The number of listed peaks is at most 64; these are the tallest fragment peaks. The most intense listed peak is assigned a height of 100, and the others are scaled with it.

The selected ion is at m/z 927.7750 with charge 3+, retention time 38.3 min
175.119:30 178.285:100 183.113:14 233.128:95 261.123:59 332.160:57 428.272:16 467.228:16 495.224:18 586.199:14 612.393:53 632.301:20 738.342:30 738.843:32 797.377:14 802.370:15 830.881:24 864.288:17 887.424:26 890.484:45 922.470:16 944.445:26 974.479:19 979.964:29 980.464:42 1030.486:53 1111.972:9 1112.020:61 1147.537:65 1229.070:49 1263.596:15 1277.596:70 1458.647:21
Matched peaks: y1 +R at 175.119, y3 +PR at 428.272, y5 +AI at 612.393, y7 +YD at 890.484, y10 +EED at 1263.596, y10++ at 632.301, y12++ +PD at 738.342, y13++ +Q at 802.370, y14++ +G at 830.881, y15++ +L at 887.424, y16++ +N at 944.445, y17++ +A at 979.964, y18++ +T at 1030.486, y19++ +Y at 1112.020, y20++ +A at 1147.537, y21++ +Y at 1229.070, y22++ +P at 1277.596, y12-NH3 at 1458.647, internal PY-CO at 233.128, internal PY at 261.123, internal PYA at 332.160, internal PYAY at 495.224, internal PDEED at 586.199, y12++ M+1 at 738.843, y17++ M+1 at 980.464
Peptide: GAVPYAYTANLGQPDEEDYDAIPRR
How sure: 99%
Not ruled out: none
PTMs: none | Calculated mass: 2780.3042 Da | Share of listed intensity explained: 82% | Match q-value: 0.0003 | Protein's organism: Escherichia coli

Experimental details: Derived from Escherichia coli. Sample details: run type: fraction series; strain: K12; material: affinity pull-down eluate from cell lysate; genotype: SPA-tagged nusG; treatment: anti-FLAG pull-down, bait NusG; extract: sulfo-SDA crosslinked tryptic peptides, peptide size exclusion fraction; fraction: SEC fraction 07. Protease: trypsin. Spectra were acquired on Orbitrap Fusion Lumos.